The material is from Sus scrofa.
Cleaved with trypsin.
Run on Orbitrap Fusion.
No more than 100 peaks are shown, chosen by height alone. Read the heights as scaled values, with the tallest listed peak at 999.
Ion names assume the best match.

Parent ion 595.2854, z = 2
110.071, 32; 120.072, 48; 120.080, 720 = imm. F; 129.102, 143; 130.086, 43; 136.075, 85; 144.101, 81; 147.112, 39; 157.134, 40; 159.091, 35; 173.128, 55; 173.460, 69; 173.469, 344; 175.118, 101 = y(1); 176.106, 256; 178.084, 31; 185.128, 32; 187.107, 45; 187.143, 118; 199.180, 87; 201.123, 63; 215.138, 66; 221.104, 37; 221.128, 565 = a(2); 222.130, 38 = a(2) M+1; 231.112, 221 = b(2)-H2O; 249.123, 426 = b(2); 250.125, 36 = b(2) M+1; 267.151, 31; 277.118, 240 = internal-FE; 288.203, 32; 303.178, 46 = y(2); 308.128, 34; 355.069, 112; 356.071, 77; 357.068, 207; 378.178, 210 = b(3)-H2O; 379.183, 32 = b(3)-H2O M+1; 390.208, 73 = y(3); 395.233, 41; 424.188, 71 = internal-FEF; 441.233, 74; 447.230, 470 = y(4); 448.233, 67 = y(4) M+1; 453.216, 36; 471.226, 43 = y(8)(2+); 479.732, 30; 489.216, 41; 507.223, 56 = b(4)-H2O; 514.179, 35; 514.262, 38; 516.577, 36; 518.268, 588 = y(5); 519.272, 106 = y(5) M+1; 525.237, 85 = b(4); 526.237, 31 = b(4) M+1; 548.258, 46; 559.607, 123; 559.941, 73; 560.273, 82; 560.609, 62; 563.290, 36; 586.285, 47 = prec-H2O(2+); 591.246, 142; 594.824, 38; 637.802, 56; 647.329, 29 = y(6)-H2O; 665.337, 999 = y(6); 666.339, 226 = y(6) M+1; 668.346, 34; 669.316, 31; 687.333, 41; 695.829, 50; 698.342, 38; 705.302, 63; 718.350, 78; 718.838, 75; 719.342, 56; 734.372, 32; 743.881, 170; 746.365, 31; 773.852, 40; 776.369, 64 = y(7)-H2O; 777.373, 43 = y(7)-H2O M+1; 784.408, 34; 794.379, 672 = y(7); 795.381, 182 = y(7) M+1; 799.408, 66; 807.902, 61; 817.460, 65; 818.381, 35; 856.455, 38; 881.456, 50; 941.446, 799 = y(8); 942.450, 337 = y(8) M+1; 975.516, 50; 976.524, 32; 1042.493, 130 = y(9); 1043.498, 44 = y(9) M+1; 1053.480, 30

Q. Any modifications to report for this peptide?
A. No modifications to list.

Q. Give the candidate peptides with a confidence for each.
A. FTFEFAGSQR, probability 0.99